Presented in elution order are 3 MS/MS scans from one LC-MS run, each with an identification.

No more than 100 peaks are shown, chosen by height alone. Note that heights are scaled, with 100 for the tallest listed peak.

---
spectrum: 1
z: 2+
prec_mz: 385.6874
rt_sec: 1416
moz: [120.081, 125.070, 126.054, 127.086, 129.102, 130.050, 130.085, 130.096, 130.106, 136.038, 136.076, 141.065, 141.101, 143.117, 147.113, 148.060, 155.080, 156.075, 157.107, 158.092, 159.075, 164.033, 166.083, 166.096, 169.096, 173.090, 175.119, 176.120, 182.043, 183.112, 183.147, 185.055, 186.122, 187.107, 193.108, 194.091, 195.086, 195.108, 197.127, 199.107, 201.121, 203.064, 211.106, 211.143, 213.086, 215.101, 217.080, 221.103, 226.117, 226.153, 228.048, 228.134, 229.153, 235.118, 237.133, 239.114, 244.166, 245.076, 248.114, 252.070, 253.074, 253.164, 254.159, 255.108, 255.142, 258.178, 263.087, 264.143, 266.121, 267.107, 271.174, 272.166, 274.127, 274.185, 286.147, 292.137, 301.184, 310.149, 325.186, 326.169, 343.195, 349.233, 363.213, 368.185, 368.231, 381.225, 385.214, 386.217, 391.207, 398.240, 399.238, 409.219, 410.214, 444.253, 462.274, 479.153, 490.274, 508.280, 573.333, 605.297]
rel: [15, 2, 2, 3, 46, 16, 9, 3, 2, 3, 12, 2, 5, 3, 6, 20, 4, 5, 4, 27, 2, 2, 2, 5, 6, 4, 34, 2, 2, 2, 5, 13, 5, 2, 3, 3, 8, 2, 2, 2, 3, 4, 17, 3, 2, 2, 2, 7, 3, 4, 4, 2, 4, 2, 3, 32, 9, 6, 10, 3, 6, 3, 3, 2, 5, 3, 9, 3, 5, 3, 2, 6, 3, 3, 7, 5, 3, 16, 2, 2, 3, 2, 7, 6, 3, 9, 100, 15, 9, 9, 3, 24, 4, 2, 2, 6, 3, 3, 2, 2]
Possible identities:
  HTAVVDE (good, 95%)
Intensity explained: 22% | Bond coverage: 5 of 6 | Observed mass: 769.360 Da
Annotation: 130.050 -> y1-H2O, 148.060 -> y1, 221.103 -> b2-H2O, 239.114 -> b2, 245.076 -> y2-H2O, 263.087 -> y2, 292.137 -> b3-H2O, 310.149 -> b3, 381.225 -> a4, 391.207 -> b4-H2O, 409.219 -> b4, 490.274 -> b5-H2O, 605.297 -> b6-H2O

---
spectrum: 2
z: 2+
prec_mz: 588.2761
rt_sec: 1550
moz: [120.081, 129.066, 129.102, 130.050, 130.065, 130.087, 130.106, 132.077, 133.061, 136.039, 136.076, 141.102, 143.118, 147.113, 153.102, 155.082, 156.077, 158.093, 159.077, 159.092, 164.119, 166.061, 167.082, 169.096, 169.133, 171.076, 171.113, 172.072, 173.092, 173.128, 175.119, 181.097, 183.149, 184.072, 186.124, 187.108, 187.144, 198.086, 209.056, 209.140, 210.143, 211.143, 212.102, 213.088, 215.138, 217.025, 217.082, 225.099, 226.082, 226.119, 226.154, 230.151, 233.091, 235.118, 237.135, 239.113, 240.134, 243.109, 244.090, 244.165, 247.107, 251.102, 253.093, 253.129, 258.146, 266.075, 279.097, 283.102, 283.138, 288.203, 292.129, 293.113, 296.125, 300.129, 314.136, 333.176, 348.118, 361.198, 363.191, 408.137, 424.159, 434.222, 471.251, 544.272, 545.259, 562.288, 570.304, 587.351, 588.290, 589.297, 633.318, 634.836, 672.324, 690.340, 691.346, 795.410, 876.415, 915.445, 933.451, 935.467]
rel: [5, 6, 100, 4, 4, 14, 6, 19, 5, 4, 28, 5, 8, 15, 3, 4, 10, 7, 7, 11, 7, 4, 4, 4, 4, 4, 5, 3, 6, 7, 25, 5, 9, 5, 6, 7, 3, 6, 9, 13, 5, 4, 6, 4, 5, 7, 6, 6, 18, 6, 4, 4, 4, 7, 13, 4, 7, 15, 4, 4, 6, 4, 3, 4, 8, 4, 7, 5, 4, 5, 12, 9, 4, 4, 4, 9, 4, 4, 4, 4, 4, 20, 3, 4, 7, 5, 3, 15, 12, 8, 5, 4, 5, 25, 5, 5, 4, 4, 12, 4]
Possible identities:
  NQGWGAQTGEK (firm, 99%)
Intensity explained: 38% | Bond coverage: 8 of 10 | Observed mass: 1174.538 Da
Annotation: 129.102 -> y1-H2O, 130.087 -> y1-NH3, 147.113 -> y1, 159.092 -> Imm-W, 225.099 -> b2-H2O, 226.082 -> b2-NH3, 243.109 -> b2, 258.146 -> y2-H2O, 283.102 -> b3-NH3, 300.129 -> b3, 333.176 -> y3, 434.222 -> y4, 544.272 -> y5-H2O, 545.259 -> y5-NH3, 562.288 -> y5, 633.318 -> y6, 672.324 -> y7-H2O, 690.340 -> y7, 691.346 -> y7 M+1, 876.415 -> y8, 915.445 -> y9-H2O, 933.451 -> y9

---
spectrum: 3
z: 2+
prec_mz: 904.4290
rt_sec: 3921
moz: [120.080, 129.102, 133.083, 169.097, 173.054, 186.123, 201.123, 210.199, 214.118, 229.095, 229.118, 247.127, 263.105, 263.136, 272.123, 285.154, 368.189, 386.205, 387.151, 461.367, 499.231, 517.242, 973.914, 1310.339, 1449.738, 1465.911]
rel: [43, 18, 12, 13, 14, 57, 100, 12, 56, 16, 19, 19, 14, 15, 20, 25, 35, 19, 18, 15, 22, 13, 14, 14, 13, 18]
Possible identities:
  NVATMINNLGFDGVDID (good, 90%)
Intensity explained: 57% | Bond coverage: 5 of 16 | Observed mass: 1806.843 Da
Annotation: 120.080 -> Imm-F, 173.054 -> int. DG, 186.123 -> a2, 214.118 -> b2, 229.118 -> y2-H2O, 247.127 -> y2, 272.123 -> int. DGV, 285.154 -> b3, 368.189 -> b4-H2O, 386.205 -> b4, 387.151 -> int. DGVD, 499.231 -> b5-H2O, 517.242 -> b5

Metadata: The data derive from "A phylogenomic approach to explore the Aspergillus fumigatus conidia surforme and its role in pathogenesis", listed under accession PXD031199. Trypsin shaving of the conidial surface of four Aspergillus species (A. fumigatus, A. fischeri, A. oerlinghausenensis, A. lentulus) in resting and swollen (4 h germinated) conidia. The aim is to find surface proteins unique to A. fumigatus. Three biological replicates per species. The digestion used trypsin. Instrument of acquisition: Q Exactive HF.